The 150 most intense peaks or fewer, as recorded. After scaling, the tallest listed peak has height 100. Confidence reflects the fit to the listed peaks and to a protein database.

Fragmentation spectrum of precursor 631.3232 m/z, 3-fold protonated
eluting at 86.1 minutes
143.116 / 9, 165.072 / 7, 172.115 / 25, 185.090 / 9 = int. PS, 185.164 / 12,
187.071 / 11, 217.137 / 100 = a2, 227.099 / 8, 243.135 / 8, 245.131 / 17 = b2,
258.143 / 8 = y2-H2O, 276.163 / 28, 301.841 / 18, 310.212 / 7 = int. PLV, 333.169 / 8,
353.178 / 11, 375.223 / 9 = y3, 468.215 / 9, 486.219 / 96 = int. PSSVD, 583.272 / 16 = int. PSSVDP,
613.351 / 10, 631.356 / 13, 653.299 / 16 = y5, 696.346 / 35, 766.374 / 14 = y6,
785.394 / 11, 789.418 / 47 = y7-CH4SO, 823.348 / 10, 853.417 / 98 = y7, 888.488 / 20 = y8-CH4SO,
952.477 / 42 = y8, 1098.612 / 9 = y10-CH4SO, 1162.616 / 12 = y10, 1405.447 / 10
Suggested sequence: MLPSSVDPLVSLMM[Oxidation]VEK
Certainty: 0.45
Alternatives: MLPSSVDPLVSLM[Oxidation]MVEK - 0.45
Source protein: 26S proteasome regulatory subunit 8 homolog (SMACR_04125, A0A8S8ZHT0)

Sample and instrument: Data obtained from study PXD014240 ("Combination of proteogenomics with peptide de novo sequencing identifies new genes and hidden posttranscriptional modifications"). The sample analysed here came from Sordaria macrospora. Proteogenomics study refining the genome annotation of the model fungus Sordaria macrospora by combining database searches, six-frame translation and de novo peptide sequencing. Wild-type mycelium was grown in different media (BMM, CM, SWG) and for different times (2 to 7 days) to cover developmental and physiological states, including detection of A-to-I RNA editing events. Recorded for this sample: strain: R19027 (wild type); genotype: wild type; genome: PRJNA391581; material: mycelium; time: 7 days; medium: BMM liquid medium; method: trypsin digestion, pH 8. Enzymatic digestion was performed using trypsin.